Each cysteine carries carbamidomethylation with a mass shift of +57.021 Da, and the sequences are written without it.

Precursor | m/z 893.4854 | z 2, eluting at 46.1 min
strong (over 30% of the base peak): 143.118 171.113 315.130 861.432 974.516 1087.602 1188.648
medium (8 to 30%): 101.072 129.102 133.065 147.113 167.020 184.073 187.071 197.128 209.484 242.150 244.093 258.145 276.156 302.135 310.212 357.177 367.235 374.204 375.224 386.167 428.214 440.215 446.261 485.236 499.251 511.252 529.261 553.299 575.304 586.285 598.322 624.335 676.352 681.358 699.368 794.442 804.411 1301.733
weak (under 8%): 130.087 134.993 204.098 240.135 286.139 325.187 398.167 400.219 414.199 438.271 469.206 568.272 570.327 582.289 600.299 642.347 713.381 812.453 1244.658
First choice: AVADQLTLLGQTEAVEK, 0.99
Mods: none
Mass error: +2.4 ppm
Bond coverage: 15 of 16
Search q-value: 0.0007
Order not shown by the fragments: A1-V2
Matched peaks: 861.432 y8 | 1188.648 y11 | 974.516 y9 | 171.113 b2 | 143.118 a2 | 315.130 ADQ internal | 1087.602 y10 | 446.261 y4 | 357.177 b4 | 242.150 b3 | 244.093 DQ internal | 676.352 y6 | 276.156 y2 | 1301.733 y12 | 375.224 y3 | 258.145 y2-H2O | 129.102 y1-H2O | 575.304 y5 | 147.113 y1 | 598.322 b6 | 428.214 ADQL internal | 101.072 imm Q | 485.236 b5 | 699.368 b7 | 187.071 AD internal | 681.358 b7-H2O | 794.442 b8-H2O | 804.411 y7 | 302.135 TEA internal | 130.087 y1-NH3 | 414.199 VADQ internal | 812.453 b8 | 286.139 VAD internal | 400.219 LGQT internal | 570.327 a6

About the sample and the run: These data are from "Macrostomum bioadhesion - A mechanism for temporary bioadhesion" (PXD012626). Sample from Macrostomum lignano. The proteins had been digested by trypsin. MS/MS on Q Exactive, fragmentation by HCD.